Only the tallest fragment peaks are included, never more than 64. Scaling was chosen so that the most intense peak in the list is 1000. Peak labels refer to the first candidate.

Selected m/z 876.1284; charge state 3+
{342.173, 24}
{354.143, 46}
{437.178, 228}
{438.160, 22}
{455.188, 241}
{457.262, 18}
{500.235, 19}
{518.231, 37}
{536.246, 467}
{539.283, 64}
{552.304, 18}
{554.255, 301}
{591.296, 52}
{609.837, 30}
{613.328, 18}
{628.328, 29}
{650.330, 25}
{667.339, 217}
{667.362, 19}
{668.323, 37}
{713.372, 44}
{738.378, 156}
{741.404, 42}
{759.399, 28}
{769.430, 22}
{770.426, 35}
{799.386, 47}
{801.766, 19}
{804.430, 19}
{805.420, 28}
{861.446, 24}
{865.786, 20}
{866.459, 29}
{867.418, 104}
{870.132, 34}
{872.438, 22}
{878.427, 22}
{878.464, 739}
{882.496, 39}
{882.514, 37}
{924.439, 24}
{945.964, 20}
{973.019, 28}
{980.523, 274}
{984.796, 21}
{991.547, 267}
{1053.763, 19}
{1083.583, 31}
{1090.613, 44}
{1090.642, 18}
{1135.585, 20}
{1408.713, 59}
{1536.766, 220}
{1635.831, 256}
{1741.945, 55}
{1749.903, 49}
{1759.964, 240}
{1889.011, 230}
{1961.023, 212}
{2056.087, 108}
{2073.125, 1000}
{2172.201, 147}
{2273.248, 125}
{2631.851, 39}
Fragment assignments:
539.283,y5
668.323,y6
878.464,y8
991.547,y9
1090.613,y10
609.837,y11^2+
1759.964,y16
1889.011,y17
980.523,y18^2+
2073.125,y19
2172.201,y20
2273.248,y21
354.143,b4
455.188,b5
554.255,b6
667.339,b7
738.378,b8
867.418,b9
924.439,b10
591.296,b12^2+
1408.713,b14
1536.766,b15
1635.831,b16
861.446,y8-NH3
1741.945,y16-H2O
2056.087,y19-NH3
437.178,b5-H2O
438.160,b5-NH3
536.246,b6-H2O
866.459,b17-NH3^2+
870.132,p-H2O^3+
Possible peptides: {"AN(-nh3)GQTVLAEGEKINQVLPLEGFSTK": "50%", "ANGQ(-nh3)TVLAEGEKINQVLPLEGFSTK": "25%"}
The fragments leave the site open.
Precursor neutral mass: 2625.363 Da

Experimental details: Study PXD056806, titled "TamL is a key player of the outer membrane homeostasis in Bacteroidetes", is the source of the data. The specimen is from Flavobacterium johnsoniae. Experimental condition: medium: CYE medium. Digestion was done with trypsin. The experiment used timsTOF Pro as its mass spectrometer.